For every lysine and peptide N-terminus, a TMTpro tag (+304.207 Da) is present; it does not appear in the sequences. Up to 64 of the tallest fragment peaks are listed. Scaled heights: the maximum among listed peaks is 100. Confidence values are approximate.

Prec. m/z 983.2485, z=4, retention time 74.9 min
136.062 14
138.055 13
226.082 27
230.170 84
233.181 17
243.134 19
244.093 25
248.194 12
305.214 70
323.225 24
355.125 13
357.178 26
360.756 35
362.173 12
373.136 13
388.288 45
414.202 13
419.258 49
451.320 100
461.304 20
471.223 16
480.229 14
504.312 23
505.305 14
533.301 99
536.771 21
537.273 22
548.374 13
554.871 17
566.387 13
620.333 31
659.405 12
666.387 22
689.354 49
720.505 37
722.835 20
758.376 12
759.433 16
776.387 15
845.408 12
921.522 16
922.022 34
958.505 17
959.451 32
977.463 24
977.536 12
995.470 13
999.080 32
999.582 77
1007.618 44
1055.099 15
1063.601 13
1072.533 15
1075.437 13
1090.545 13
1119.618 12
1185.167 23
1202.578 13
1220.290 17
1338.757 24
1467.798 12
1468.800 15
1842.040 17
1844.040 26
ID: NNSS(ph)SSNIENELEEPKETTEGTELRK via the M+2 peak
Confidence in the match: 65%
Close rivals: NNSSS(ph)SNIENELEEPKETTEGTELRK via the M+2 peak - 20%; NNSSSS(ph)NIENELEEPKETTEGTELRK via the M+2 peak - 10%
Protein: ATPase family AAA domain-containing protein 2 (Atad2, Q8CDM1)
Position in protein: 889-914
Protein's organism: Mus musculus
Observed mass: 3928.965 Da (M+2 peak)
Matched peaks (best match):
136.062 14 unassigned
138.055 13 unassigned
226.082 27 int. EN-18
230.170 84 unassigned
233.181 17 unassigned
243.134 19 int. IE
244.093 25 int. EN
248.194 12 unassigned
305.214 70 intact tag
323.225 24 unassigned
355.125 13 int. ENE-18
357.178 26 int. NIE
360.756 35 y3^2
362.173 12 unassigned
373.136 13 int. ENE
388.288 45 unassigned
414.202 13 unassigned
419.258 49 b1
451.320 100 y1
461.304 20 unassigned
471.223 16 int. NIEN
480.229 14 unassigned
504.312 23 y6^2
505.305 14 a2
533.301 99 b2
536.771 21 unassigned
537.273 22 unassigned
548.374 13 unassigned
554.871 17 unassigned
566.387 13 unassigned
620.333 31 b3
659.405 12 int. EPK
666.387 22 y12^3
689.354 49 b4-98
720.505 37 y3
722.835 20 unassigned
758.376 12 unassigned
759.433 16 unassigned
776.387 15 b5-98
845.408 12 unassigned
921.522 16 unassigned
922.022 34 unassigned
958.505 17 unassigned
959.451 32 unassigned
977.463 24 b7-98
977.536 12 unassigned
995.470 13 unassigned
999.080 32 y12^2
999.582 77 y12^2 iso1
1007.618 44 y6
1055.099 15 unassigned
1063.601 13 y13^2
1072.533 15 unassigned
1075.437 13 b7
1090.545 13 b8-98
1119.618 12 unassigned
1185.167 23 unassigned
1202.578 13 unassigned
1220.290 17 unassigned
1338.757 24 y9
1467.798 12 y10
1468.800 15 y10 iso1
1842.040 17 unassigned
1844.040 26 unassigned

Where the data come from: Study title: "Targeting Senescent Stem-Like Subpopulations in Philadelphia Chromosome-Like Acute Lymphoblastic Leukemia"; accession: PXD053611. Organism: Mus musculus. Cells were lysed, digested, desalted and labelled with TMT16, then pooled. The pool was separated by high-pH HPLC into 40 fractions concatenated to 20. Phosphopeptides were enriched with TiO2 and analysed on a Q Exactive HF. Proteolysis: trypsin. Instrument: Q Exactive HF (fragmentation by HCD).